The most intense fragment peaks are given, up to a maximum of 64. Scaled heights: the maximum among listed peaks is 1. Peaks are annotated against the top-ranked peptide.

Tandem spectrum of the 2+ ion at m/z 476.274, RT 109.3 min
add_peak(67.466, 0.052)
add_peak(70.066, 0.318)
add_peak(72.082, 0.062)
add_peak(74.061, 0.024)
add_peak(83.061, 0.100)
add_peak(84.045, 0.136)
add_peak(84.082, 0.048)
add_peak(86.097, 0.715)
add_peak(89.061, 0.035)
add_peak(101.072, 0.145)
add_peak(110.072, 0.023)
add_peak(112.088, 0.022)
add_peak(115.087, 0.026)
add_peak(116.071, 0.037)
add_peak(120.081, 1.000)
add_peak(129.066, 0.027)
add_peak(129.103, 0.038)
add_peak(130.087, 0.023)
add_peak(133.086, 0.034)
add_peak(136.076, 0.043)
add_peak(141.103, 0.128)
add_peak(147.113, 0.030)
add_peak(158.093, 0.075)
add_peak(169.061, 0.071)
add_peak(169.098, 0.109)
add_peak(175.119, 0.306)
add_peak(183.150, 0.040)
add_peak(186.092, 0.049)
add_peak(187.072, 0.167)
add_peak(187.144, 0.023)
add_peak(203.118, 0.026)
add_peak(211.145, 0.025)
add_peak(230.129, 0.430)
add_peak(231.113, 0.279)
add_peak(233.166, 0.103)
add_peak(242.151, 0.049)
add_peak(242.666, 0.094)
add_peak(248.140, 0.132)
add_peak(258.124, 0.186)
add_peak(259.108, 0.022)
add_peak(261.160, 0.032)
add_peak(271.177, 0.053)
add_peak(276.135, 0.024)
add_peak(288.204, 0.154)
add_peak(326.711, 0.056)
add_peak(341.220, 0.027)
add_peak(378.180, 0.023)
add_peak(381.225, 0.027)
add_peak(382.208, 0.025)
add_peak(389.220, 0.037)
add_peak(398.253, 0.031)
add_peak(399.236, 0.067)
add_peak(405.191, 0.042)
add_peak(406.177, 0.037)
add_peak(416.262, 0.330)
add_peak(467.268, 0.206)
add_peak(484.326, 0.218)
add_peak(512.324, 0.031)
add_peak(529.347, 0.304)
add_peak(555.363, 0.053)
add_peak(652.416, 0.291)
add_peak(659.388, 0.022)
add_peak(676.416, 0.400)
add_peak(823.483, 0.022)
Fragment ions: 84.045 imm(Q-NH3), 86.097 imm(L/I), 101.072 a1, 112.088 imm(R-NH3), 120.081 imm(F), 158.093 y1-NH3, 175.119 y1, 233.166 internal-FI-CO, 242.151 internal-IQ, 248.140 a2, 258.124 b2-H2O, 259.108 b2-NH3, 261.160 internal-FI, 271.177 y2-NH3, 276.135 b2, 288.204 y2, 389.220 internal-FIQ, 398.253 y3-H2O, 399.236 y3-NH3, 405.191 b3-H2O, 406.177 b3-NH3, 416.262 y3, 467.268 p-H2O 2+, 512.324 y4-NH3, 529.347 y4, 659.388 y5-NH3, 676.416 y5, 823.483 y6
Top hit: QFFIQLR (high, 99%)
Modifications: none
Theoretical neutral mass: 950.5338 Da
Explained intensity: 60%
Bonds covered: 6 of 6
Organism: Homo sapiens
Measured neutral mass: 950.533 Da
Stretches of unproven order: none

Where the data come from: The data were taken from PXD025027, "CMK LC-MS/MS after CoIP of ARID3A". Organism of origin: Homo sapiens. The sample: strain: CMK; health: myeloid leukemia of Down syndrome (cell line); extract: anti-ARID3A pull-down. The proteins had been digested by trypsin. Instrument: Q Exactive HF, HCD.